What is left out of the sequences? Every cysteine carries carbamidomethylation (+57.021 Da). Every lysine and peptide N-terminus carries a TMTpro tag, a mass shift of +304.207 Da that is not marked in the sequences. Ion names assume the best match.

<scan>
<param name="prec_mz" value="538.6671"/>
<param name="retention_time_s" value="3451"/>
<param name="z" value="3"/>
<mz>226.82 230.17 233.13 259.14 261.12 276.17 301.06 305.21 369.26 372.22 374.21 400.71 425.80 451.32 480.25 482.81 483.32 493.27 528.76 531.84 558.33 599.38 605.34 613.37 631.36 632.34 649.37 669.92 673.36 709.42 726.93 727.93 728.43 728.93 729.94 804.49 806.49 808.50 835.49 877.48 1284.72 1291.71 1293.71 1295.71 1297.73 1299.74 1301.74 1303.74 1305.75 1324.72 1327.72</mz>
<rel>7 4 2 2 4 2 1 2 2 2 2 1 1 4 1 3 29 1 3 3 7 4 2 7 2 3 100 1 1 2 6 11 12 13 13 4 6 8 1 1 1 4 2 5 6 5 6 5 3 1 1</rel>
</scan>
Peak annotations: 276.17 = y2, 649.37 = y5, 877.48 = y7, 369.26 = b1(2+), 425.80 = b2(2+), 483.32 = b3(2+), 531.84 = b4(2+), 613.37 = b5(2+), 669.92 = b6(2+), 259.14 = y2-NH3, 372.22 = y3-NH3, 631.36 = y5-H2O, 632.34 = y5-NH3, 233.13 = int. PY-CO, 261.12 = int. PY, 374.21 = int. PYL, 305.21 = tag ion
Candidate peptides:
1. KLDPYLTR - 0.99
Modifications: only the fixed ones | Error: -0.2 ppm | Cleavages seen: 6 of 7 | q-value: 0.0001 | Source protein: Nucleotide-utilizing enzyme (cinA, Q6MNP3) | Location: 57-64 | Taxon: Bdellovibrio bacteriovorus | Order taken from the database: T7-R8

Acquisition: This sample is of Bdellovibrio bacteriovorus HD100 origin. Experimental condition: strain: HD100 and K-12 MG1655; material: cell pellet; genotype: wild type; medium: Ca/HEPES buffer. The sample was digested using trypsin. MS used: Orbitrap Fusion Lumos.